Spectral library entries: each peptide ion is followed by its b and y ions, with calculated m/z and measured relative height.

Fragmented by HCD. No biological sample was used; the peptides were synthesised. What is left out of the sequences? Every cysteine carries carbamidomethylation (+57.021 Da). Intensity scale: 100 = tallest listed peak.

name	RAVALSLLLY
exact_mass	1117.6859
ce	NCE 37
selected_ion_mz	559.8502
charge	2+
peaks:
  182.081 | 22 [y1]
  295.165 | 14 [y2]
  299.687 | 4 [b6(2+)]
  398.251 | 3 [b4]
  511.335 | 4 [b5]
  598.367 | 31 [b6]
  711.451 | 100 [b7]
  824.535 | 85 [b8]
  937.619 | 9 [b9]
$$$$

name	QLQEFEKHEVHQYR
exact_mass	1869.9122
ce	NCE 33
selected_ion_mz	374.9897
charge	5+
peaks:
  175.119 | 83 [y1]
  233.624 | 2 [y3(2+)]
  242.150 | 8 [b2]
  302.154 | 59 [y4(2+)]
  323.495 | 13 [y7(3+)]
  338.182 | 60 [y2]
  351.688 | 14 [y5(2+)]
  370.208 | 3 [b3]
  409.207 | 5 [y9(3+)]
  416.209 | 7 [y6(2+)]
  458.230 | 15 [y10(3+)]
  466.241 | 100 [y3]
  469.233 | 3 [b11(3+)]
  484.738 | 86 [y7(2+)]
  499.251 | 2 [b4]
  548.786 | 10 [y8(2+)]
  603.300 | 61 [y4]
  613.307 | 10 [y9(2+)]
  686.841 | 2 [y10(2+)]
  702.368 | 38 [y5]
  831.411 | 37 [y6]
  968.470 | 9 [y7]
$$$$

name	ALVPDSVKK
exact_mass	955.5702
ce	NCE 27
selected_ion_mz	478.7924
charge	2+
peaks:
  147.113 | 1 [y1]
  185.128 | 56 [b2]
  275.208 | 2 [y2]
  284.197 | 12 [b3]
  337.198 | 15 [y6(2+)]
  386.732 | 18 [y7(2+)]
  461.308 | 4 [y4]
  576.335 | 2 [y5]
  673.388 | 100 [y6]
  772.456 | 19 [y7]
$$$$

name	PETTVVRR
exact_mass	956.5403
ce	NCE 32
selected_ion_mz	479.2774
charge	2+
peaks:
  175.119 | 100 [y1]
  227.103 | 47 [b2]
  315.706 | 4 [y5(2+)]
  328.150 | 12 [b3]
  331.220 | 4 [y2]
  366.230 | 62 [y6(2+)]
  429.198 | 4 [b4]
  430.288 | 11 [y3]
  430.751 | 14 [y7(2+)]
  528.266 | 4 [b5]
  529.357 | 9 [y4]
  627.335 | 3 [b6]
  630.405 | 15 [y5]
  731.452 | 28 [y6]
  783.436 | 26 [b7]
  860.495 | 18 [y7]
$$$$

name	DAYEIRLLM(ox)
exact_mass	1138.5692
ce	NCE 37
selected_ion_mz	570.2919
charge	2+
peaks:
  166.053 | 86 [y1]
  187.071 | 36 [b2]
  279.137 | 15 [y2]
  350.135 | 19 [b3]
  374.685 | 2 [b6(2+)]
  392.221 | 2 [y3]
  479.177 | 8 [b4]
  548.323 | 42 [y4]
  661.407 | 100 [y5]
  748.362 | 34 [b6]
  790.449 | 91 [y6]
  861.446 | 18 [b7]
  953.512 | 35 [y7]
  974.531 | 11 [b8]
$$$$

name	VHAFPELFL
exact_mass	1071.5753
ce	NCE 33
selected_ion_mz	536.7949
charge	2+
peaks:
  132.102 | 33 [y1]
  237.135 | 30 [b2]
  276.650 | 5 [b5(2+)]
  279.170 | 70 [y2]
  308.172 | 63 [b3]
  341.171 | 5 [b6(2+)]
  397.713 | 3 [b7(2+)]
  455.240 | 87 [b4]
  487.261 | 8 [y8(2+)]
  552.293 | 4 [b5]
  618.350 | 2 [y5]
  681.336 | 98 [b6]
  794.420 | 100 [b7]
  941.488 | 13 [b8]
$$$$

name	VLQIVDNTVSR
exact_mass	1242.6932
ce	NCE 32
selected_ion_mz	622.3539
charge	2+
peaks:
  175.119 | 17 [y1]
  213.160 | 28 [b2]
  262.151 | 11 [y2]
  341.218 | 50 [b3]
  361.219 | 5 [y3]
  395.706 | 2 [y7(2+)]
  454.302 | 8 [b4]
  462.267 | 6 [y4]
  576.310 | 37 [y5]
  691.337 | 58 [y6]
  790.405 | 100 [y7]
  903.489 | 87 [y8]
  1031.548 | 41 [y9]
  1144.632 | 3 [y10]
$$$$

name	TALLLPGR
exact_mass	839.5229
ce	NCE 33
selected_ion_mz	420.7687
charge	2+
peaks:
  173.092 | 72 [b2]
  175.119 | 41 [y1]
  232.140 | 2 [y2]
  286.176 | 32 [b3]
  329.193 | 76 [y3]
  399.260 | 6 [b4]
  442.277 | 94 [y4]
  555.361 | 100 [y5]
  668.445 | 74 [y6]
  739.482 | 8 [y7]
$$$$

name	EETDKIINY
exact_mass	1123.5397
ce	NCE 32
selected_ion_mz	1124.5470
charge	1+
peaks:
  259.092 | 24 [b2]
  296.124 | 6 [y2]
  360.140 | 9 [b3]
  475.167 | 21 [b4]
  603.262 | 26 [b5]
  650.387 | 5 [y5]
  716.346 | 100 [b6]
  765.414 | 3 [y6]
  829.430 | 29 [b7]
  943.473 | 4 [b8]
$$$$

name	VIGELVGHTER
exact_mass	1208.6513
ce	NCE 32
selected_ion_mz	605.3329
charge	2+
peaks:
  175.119 | 11 [y1]
  213.160 | 20 [b2]
  270.181 | 8 [b3]
  304.162 | 1 [y2]
  349.683 | 3 [y6(2+)]
  399.224 | 13 [b4]
  405.209 | 6 [y3]
  406.225 | 5 [y7(2+)]
  470.746 | 3 [y8(2+)]
  499.257 | 22 [y9(2+)]
  512.308 | 5 [b5]
  542.268 | 9 [y4]
  555.799 | 14 [y10(2+)]
  599.290 | 48 [y5]
  698.358 | 35 [y6]
  811.442 | 25 [y7]
  940.485 | 8 [y8]
  997.506 | 100 [y9]
  1110.590 | 5 [y10]
$$$$

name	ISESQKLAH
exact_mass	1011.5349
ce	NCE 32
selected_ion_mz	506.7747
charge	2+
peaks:
  156.077 | 83 [y1]
  201.123 | 33 [b2]
  227.114 | 19 [y2]
  340.198 | 20 [y3]
  342.195 | 25 [y6(2+)]
  406.717 | 13 [y7(2+)]
  450.233 | 100 [y8(2+)]
  468.293 | 18 [y4]
  596.352 | 7 [y5]
  673.352 | 23 [b6]
  683.383 | 63 [y6]
  786.436 | 10 [b7]
  812.426 | 44 [y7]
  857.473 | 19 [b8]
  899.458 | 89 [y8]
$$$$